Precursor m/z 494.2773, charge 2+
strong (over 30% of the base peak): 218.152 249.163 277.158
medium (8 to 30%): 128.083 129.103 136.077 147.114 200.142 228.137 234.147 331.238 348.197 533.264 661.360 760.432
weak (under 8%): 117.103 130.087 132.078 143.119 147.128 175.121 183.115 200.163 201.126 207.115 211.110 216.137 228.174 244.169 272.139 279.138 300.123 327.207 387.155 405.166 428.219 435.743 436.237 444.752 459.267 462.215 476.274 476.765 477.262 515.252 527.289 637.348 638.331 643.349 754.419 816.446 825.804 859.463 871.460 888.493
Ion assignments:
147.114: y1
234.147: y2
533.264: y5
661.360: y6
760.432: y7
888.493: y8
444.752: y8 2+
228.137: b2
327.207: b3
754.419: b7
129.103: y1-H2O
130.087: y1-NH3
216.137: y2-H2O
515.252: y5-H2O
643.349: y6-H2O
871.460: y8-NH3
435.743: y8-H2O 2+
436.237: y8-NH3 2+
211.110: b2-NH3
200.142: a2
300.123: int PSD
387.155: int PSDS
428.219: int KPSD
Call: VQVKPSDSK [99%]
Modified residues: none; Chemical formula: C42H74N12O15; Calculated monoisotopic mass: 986.5397 Da; Precursor error: +0.4 ppm; Explained intensity: 41%; Bond coverage: 6 of 8; Residues the ladder does not order: P5-D7

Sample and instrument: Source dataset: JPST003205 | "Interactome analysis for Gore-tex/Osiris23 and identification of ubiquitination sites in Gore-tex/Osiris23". Sample organism: Drosophila melanogaster. Sample conditions: strain: Schneider 2 (S2) cells; material: cultured cells; medium: Sf-900II serum-free medium. Digest: trypsin.